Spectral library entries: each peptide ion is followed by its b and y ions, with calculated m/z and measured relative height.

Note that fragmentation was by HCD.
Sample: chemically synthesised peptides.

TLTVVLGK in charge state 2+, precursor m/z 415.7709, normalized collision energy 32
> [147.11, 141] <y1>
> [204.13, 643] <y2>
> [215.14, 402] <b2>
> [316.19, 53] <b3>
> [317.22, 779] <y3>
> [416.29, 539] <y4>
> [515.36, 214] <y5>
> [616.40, 999] <y6>
> [729.49, 56] <y7>

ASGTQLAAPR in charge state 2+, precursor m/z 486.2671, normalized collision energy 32
> [159.08, 230] <b2>
> [175.12, 86] <y1>
> [216.10, 22] <b3>
> [272.17, 290] <y2>
> [317.15, 68] <b4>
> [328.20, 20] <y6++>
> [343.21, 400] <y3>
> [378.72, 13] <y7++>
> [414.25, 999] <y4>
> [445.20, 30] <b5>
> [450.75, 10] <y9++>
> [527.33, 888] <y5>
> [558.29, 21] <b6>
> [629.33, 12] <b7>
> [655.39, 514] <y6>
> [756.44, 108] <y7>
> [797.42, 8] <b9>
> [813.46, 370] <y8>
> [900.49, 60] <y9>

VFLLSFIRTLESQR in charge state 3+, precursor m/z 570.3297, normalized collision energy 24
> [247.14, 230] <b2>
> [360.23, 91] <b3>
> [390.21, 9] <y3>
> [445.25, 13] <y7++>
> [473.31, 14] <b4>
> [501.79, 26] <y8++>
> [519.25, 15] <y4>
> [575.32, 76] <y9++>
> [618.84, 371] <y10++>
> [675.38, 467] <y11++>
> [731.92, 999] <y12++>
> [805.46, 211] <y13++>

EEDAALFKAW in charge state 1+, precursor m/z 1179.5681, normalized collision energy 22
> [259.09, 5] <b2>
> [276.13, 10] <y2>
> [374.12, 13] <b3>
> [404.23, 297] <y3>
> [445.16, 17] <b4>
> [516.19, 168] <b5>
> [551.30, 294] <y4>
> [629.28, 327] <b6>
> [664.38, 110] <y5>
> [735.42, 55] <y6>
> [776.35, 385] <b7>
> [806.46, 130] <y7>
> [904.44, 197] <b8>
> [921.48, 56] <y8>
> [975.48, 999] <b9>
> [1050.53, 15] <y9>